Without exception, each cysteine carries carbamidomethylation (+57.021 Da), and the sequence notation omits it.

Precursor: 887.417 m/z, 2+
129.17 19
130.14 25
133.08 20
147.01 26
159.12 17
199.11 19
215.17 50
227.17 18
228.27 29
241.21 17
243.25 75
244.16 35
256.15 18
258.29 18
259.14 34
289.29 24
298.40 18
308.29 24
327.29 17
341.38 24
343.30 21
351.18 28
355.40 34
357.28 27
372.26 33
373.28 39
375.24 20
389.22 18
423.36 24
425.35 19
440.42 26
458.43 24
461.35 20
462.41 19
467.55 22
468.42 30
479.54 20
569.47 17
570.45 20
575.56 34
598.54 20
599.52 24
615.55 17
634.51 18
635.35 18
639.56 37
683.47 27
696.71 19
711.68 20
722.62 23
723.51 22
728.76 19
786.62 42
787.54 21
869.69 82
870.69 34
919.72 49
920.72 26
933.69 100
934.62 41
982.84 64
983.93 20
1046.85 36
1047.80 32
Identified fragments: 215.17 [a2], 243.25 [b2], 351.18 [y3], 372.26 [b3], 461.35 [y4-H2O], 467.55 [y7^2], 479.54 [y4], 598.54 [b5-NH3], 615.55 [b5], 639.56 [y5], 728.76 [b6], 786.62 [y6], 787.54 [y6 13C], 933.69 [y7], 934.62 [y7 13C], 1046.85 [y8]
Sequence: LEEENLIFFCQM(ox)GK (99%)
Molecular formula: C78H120N18O25S2
Calculated monoisotopic mass: 1772.8113 Da
Share of listed intensity explained: 32%
Bonds covered: 9 of 13
Observed mass: 1772.819 Da
Order taken from the database: L1-E2, E4-N5, M12-K14

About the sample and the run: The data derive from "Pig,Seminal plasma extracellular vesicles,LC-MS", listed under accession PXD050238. The sample originates from Sus scrofa domesticus. Sample details: strain: Yorkshire; material: seminal plasma extracellular vesicles; extract: ultracentrifugation-isolated vesicles, urea lysis, FASP trypsin digest. The peptides come from proteins digested with trypsin. The fragmentation method was HCD, and the measurements were made on Orbitrap Fusion. Fragment masses are of low resolution, good to about 0.5 m/z.